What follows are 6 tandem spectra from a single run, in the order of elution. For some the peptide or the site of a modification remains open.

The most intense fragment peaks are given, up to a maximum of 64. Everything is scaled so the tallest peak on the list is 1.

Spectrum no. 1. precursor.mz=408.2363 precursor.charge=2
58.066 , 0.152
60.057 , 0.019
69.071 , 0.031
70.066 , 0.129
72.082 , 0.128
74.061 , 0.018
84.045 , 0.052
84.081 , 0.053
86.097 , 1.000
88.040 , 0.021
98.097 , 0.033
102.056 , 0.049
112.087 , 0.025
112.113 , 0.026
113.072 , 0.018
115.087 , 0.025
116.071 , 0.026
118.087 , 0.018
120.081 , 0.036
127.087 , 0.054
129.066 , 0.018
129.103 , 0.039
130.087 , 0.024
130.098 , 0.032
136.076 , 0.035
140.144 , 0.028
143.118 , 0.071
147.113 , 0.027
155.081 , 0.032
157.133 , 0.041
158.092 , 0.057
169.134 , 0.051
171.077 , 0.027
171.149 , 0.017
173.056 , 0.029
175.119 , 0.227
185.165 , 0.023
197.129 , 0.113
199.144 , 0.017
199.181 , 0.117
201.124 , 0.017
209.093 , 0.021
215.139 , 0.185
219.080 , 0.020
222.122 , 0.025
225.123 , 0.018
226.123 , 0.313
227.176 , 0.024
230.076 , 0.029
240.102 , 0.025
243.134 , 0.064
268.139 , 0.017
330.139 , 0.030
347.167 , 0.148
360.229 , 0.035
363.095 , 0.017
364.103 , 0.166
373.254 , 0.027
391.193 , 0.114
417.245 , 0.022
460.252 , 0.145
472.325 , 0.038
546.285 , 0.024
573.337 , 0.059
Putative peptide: ELLIDGR, weak, 60%
Peak annotations: 175.12 y1+ | 347.17 y3+ | 460.25 y4+ | 573.34 y5+ | 243.13 b2+ | 158.09 y1-NH3+ | 330.14 y3-NH3+ | 225.12 b2-H2O+ | 102.06 a1+ | 215.14 a2+ | 173.06 DG internal | 199.18 LL-CO internal | 227.18 LL internal | 84.05 immonium E-H2O | 86.10 immonium L/I | 88.04 immonium D | 112.09 immonium R-NH3

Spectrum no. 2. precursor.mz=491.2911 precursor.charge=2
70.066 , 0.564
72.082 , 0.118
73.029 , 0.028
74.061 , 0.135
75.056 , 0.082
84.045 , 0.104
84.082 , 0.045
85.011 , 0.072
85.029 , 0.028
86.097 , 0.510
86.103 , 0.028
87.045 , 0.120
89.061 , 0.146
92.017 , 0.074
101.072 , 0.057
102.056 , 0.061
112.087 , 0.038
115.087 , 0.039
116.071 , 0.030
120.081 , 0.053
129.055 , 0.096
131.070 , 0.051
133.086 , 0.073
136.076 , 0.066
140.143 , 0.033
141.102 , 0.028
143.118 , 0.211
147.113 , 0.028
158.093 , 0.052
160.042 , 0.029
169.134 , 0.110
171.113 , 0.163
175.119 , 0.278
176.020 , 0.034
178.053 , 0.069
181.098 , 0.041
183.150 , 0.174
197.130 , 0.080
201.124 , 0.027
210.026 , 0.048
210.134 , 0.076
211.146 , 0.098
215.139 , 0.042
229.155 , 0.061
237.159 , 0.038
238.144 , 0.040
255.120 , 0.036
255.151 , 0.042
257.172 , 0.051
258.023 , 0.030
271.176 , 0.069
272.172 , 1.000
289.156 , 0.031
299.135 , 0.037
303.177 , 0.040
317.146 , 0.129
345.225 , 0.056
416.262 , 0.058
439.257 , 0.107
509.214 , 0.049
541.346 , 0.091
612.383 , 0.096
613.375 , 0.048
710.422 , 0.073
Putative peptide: GLTPIIDPR, weak, 45%
Peak annotations: 175.12 y1+ | 272.17 y2+ | 613.38 y5+ | 171.11 b2+ | 158.09 y1-NH3+ | 143.12 a2+ | 183.15 PI-CO internal | 197.13 LT-H2O internal | 211.15 PI internal | 215.14 LT internal | 439.26 PIID internal | 70.07 immonium P | 74.06 immonium T | 86.10 immonium L/I | 112.09 immonium R-NH3

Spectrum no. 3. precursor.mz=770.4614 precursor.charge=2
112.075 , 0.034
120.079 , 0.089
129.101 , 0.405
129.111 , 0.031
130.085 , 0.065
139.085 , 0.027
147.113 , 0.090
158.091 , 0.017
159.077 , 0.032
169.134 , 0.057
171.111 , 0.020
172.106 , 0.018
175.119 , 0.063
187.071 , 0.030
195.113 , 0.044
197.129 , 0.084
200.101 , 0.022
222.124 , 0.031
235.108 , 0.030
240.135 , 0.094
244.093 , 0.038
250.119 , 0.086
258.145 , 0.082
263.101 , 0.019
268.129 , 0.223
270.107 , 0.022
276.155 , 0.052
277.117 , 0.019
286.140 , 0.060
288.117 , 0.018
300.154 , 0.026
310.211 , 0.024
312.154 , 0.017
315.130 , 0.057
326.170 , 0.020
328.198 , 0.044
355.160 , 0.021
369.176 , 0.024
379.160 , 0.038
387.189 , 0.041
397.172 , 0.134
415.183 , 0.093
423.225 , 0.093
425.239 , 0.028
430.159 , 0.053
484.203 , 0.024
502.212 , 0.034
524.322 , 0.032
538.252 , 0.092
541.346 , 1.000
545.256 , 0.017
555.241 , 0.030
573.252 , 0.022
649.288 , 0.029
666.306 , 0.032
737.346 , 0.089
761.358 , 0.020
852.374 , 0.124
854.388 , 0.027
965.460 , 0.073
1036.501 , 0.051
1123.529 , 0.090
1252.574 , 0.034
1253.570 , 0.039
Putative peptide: unknown

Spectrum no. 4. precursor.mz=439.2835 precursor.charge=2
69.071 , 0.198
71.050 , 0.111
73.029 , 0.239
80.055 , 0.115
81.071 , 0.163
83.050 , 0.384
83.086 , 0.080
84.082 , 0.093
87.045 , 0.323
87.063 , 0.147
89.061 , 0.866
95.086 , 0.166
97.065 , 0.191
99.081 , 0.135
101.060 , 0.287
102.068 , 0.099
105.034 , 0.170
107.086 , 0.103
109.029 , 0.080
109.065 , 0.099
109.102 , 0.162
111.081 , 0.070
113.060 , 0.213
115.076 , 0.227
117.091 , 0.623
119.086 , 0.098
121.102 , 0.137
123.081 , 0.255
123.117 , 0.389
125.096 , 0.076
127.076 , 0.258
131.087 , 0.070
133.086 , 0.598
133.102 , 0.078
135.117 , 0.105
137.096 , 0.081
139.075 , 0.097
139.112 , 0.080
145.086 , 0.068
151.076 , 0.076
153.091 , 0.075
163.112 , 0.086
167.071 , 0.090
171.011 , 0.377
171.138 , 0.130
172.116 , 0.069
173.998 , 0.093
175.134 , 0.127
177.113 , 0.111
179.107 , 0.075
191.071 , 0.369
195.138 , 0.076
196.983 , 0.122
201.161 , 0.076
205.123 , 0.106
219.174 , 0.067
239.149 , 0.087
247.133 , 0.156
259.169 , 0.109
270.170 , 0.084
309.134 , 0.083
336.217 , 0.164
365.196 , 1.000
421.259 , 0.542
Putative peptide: no confident match

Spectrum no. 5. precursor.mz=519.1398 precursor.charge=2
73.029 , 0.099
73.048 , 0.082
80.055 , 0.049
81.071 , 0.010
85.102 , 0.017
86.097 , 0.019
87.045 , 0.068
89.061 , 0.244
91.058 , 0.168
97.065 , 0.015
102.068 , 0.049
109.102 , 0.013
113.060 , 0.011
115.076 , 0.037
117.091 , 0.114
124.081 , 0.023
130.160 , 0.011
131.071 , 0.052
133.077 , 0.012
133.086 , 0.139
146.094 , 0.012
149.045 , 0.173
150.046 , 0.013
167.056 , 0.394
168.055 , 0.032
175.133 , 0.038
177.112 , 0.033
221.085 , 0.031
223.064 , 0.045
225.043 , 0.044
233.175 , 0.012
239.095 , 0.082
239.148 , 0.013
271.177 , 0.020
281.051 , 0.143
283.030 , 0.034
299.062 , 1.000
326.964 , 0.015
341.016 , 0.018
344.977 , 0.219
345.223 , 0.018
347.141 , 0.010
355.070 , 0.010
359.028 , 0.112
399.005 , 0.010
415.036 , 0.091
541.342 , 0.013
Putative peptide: not identified

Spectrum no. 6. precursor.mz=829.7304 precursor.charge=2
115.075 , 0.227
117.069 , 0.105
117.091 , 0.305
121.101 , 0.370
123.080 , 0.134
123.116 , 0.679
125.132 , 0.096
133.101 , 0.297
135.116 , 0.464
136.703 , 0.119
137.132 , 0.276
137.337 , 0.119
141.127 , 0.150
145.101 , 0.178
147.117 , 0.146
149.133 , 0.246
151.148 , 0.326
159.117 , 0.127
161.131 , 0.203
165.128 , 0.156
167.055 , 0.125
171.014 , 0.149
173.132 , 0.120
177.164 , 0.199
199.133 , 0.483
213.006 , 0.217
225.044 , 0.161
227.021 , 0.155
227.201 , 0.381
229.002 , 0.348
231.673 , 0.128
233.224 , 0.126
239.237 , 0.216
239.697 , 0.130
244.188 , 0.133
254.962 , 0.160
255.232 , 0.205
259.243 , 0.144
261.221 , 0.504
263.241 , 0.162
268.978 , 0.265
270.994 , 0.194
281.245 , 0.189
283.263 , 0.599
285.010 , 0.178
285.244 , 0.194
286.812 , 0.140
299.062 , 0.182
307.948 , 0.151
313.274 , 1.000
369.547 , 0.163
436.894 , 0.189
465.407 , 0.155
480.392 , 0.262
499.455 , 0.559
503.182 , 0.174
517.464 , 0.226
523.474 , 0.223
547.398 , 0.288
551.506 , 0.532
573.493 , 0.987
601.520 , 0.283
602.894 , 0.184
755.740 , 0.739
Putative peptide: unidentified

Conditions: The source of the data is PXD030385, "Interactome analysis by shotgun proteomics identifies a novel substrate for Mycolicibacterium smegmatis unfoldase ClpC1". The analysed material came from Mycolicibacterium smegmatis MC2 155. Anti-FLAG co-IP, SDS-PAGE, in-gel DTT/iodoacetamide and trypsin digestion, C18 desalting; Ultimate 3000 nano-LC, 150-min gradient, Q Exactive Orbitrap, data-dependent top10 HCD. Sample conditions: strain: MC2155; treatment: anti-FLAG co-immunoprecipitation. Digested with trypsin. Acquisition was done on Q Exactive.